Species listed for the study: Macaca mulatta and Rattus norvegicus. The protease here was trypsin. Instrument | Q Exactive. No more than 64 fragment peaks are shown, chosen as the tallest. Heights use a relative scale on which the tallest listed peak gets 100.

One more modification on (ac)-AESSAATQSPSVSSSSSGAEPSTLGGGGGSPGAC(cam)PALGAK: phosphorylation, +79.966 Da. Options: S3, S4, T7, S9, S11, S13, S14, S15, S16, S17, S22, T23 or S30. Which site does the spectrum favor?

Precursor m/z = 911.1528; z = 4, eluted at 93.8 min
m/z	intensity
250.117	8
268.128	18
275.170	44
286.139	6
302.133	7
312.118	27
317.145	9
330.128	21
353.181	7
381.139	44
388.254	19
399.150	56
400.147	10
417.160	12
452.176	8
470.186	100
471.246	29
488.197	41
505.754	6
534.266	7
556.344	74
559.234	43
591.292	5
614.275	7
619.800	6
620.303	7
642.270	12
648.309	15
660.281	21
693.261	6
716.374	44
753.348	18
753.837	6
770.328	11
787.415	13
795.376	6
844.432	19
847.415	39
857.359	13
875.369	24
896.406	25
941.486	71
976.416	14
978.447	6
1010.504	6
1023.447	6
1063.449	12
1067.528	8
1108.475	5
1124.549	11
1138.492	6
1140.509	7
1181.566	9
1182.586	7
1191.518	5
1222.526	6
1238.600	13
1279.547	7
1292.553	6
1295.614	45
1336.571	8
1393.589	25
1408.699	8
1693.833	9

It is S30, and not T23, that fits y14 at 1279.547, y15 at 1336.571 and y16 at 1393.589. y14 at 1279.547, y15 at 1336.571 and y16 at 1393.589 can be matched with the modification on S30, but not with it on S22. Modification at S30 explains y20++ at 896.406, y15 at 1336.571 and y16 at 1393.589; modification at S17 does not. The modified residue is S30: (ac)-AESSAATQSPSVSSSSSGAEPSTLGGGGGS(ph)PGAC(cam)PALGAK.

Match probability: 99%
Peak annotations:
m/z 275.170: y3
m/z 388.254: y4
m/z 556.344: y6
m/z 716.374: y7
m/z 787.415: y8
m/z 844.432: y9
m/z 941.486: y10
m/z 471.246: y10++
m/z 1108.475: y11
m/z 1222.526: y13
m/z 1279.547: y14
m/z 1336.571: y15
m/z 1393.589: y16
m/z 753.837: y17++
m/z 896.406: y20++
m/z 330.128: b3
m/z 417.160: b4
m/z 488.197: b5
m/z 559.234: b6
m/z 660.281: b7
m/z 875.369: b9
m/z 1010.504: y11-H3PO4
m/z 505.754: y11-H3PO4++
m/z 1067.528: y12-H3PO4
m/z 534.266: y12-H3PO4++
m/z 1124.549: y13-H3PO4
m/z 1181.566: y14-H3PO4
m/z 591.292: y14-H3PO4++
m/z 1238.600: y15-H3PO4
m/z 619.800: y15-H3PO4++
m/z 1295.614: y16-H3PO4
m/z 648.309: y16-H3PO4++
m/z 1408.699: y17-H3PO4
m/z 1693.833: y20-H3PO4
m/z 847.415: y20-H3PO4++
m/z 312.118: b3-H2O
m/z 399.150: b4-H2O
m/z 470.186: b5-H2O
m/z 642.270: b7-H2O
m/z 770.328: b8-H2O
m/z 857.359: b9-H2O
m/z 1140.509: b12-H2O
m/z 302.133: a3
m/z 268.128: int(PST-H2O)
m/z 286.139: int(PST)
m/z 317.145: int(TQS)
m/z 620.303: y15-H3PO4++ iso1